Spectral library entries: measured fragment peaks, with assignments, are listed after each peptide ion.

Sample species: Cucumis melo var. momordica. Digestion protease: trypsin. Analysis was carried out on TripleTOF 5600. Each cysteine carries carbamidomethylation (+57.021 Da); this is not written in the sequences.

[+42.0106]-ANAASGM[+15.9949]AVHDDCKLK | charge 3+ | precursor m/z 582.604
"110.068","8";
"114.055","23" (b1);
"129.100","17";
"136.076","32";
"147.118","9";
"155.086","6";
"158.093","6";
"228.096","92" (b2);
"254.113","8";
"271.143","13" (a3);
"279.122","8";
"282.109","8" (b3-17);
"299.132","91" (b3);
"325.149","13";
"363.138","8";
"370.180","13";
"371.191","10";
"434.182","8";
"440.175","6" (b5-17);
"477.217","6";
"492.241","8";
"533.919","8";
"548.317","12" (y4);
"663.344","9" (y5);
"688.822","100" (y12^2);
"692.838","3";
"693.322","3";
"727.852","15";
"751.350","8" (y14-17^2);
"776.356","8";
"778.384","8" (y6);
"790.325","6";
"808.356","9" (y15-17^2);
"816.883","13" (y15^2);
"820.367","12";
"821.385","3";
"848.401","6";
"915.445","41" (y7);
"923.466","6";
"964.464","6";
"997.410","6";
"1014.505","4" (y8);
"1031.393","4";
"1052.473","4";
"1060.385","4";
"1067.421","4";
"1070.324","2";
"1085.401","2";
"1085.545","13" (y9);
"1117.477","4";
"1182.510","4";
"1188.458","4";
"1289.587","28" (y11);
"1301.548","4";
"1313.648","8";
"1373.618","4";
"1377.641","29";
"1383.656","27";
"1429.649","8" (y13-18);
"1441.602","4";
"1447.669","68" (y13);
"1471.616","2";
"1518.699","25" (y14);
"1528.678","9"
Reliability: very strong, 99%

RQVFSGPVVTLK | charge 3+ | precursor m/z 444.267
"112.089","3";
"120.081","100" (F immonium);
"128.074","3";
"129.102","7" (y1-18);
"130.086","11" (y1-17);
"132.102","6";
"136.081","4";
"147.111","7" (y1);
"155.083","5" (internal GP);
"159.088","3";
"169.135","8";
"173.128","5";
"177.107","4";
"178.626","4";
"217.098","3";
"219.136","3";
"257.173","3" (a2);
"260.199","4" (y2);
"269.128","4";
"285.169","12" (b2);
"297.120","3";
"309.676","3" (b5^2);
"313.197","3";
"328.722","21" (y6^2);
"329.194","4";
"341.008","3";
"356.246","10" (a3);
"357.238","5" (y7^2);
"361.246","10" (y3);
"379.229","3";
"384.235","91" (b3);
"397.241","4";
"404.216","3";
"416.230","3";
"460.315","30" (y4);
"503.305","6";
"510.307","3";
"531.303","28" (b4);
"541.308","4";
"559.383","29" (y5);
"563.257","7";
"590.337","3";
"592.260","5";
"600.323","4";
"600.327","12" (b5-18);
"616.348","4";
"618.337","26" (b5);
"634.363","3";
"647.364","7" (a6);
"656.437","53" (y6);
"657.347","7" (b6-18);
"675.357","77" (b6);
"703.375","7";
"713.459","28" (y7);
"721.394","13";
"739.396","3";
"751.440","7";
"782.491","4" (y8-18);
"787.462","3";
"800.493","36" (y8);
"852.487","3";
"870.357","5";
"888.463","3";
"1314.772","5"
Reliability: very strong, 99%

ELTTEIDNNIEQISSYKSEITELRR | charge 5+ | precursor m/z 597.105
"102.057","15" (a1);
"120.081","16";
"129.089","20";
"130.087","9";
"136.075","7" (Y immonium);
"157.095","8";
"171.111","7";
"173.131","7";
"175.116","10" (y1);
"183.132","9";
"185.095","10";
"197.128","13";
"200.138","8";
"201.125","9";
"213.086","8" (internal TE-18);
"215.139","48" (a2);
"225.124","10" (b2-18);
"229.103","10";
"231.098","12" (internal TE);
"240.100","9";
"243.137","24" (b2);
"258.111","10";
"326.171","10" (b3-18);
"327.091","13";
"357.247","13";
"371.191","9" (internal IEQ);
"391.193","12";
"395.152","12";
"409.205","14";
"427.220","10" (b4-18);
"428.217","7";
"445.237","8" (b4);
"457.201","8" (internal IDNN);
"458.247","8";
"538.249","27";
"556.257","19" (b5-18);
"574.265","21" (b5);
"601.985","7";
"651.344","13" (y16^3);
"669.341","10" (b6-18);
"687.349","12" (b6);
"743.445","13";
"772.396","14";
"792.428","7";
"802.394","14" (b7);
"845.452","9";
"846.482","7";
"902.443","10";
"933.410","10";
"976.521","7" (y16^2);
"1003.544","9" (y8);
"1012.461","13" (b9-18);
"1030.470","8" (b9);
"1294.691","11" (y10);
"1381.734","15" (y11);
"1450.769","13" (y12-18);
"1468.764","100" (y12);
"1581.862","53" (y13);
"1691.898","9" (y14-18);
"1692.910","11" (y14-17);
"1709.910","12" (y14);
"1820.948","31" (y15-18);
"1838.959","31" (y15);
"1838.967","13"
Reliability: very strong, 99%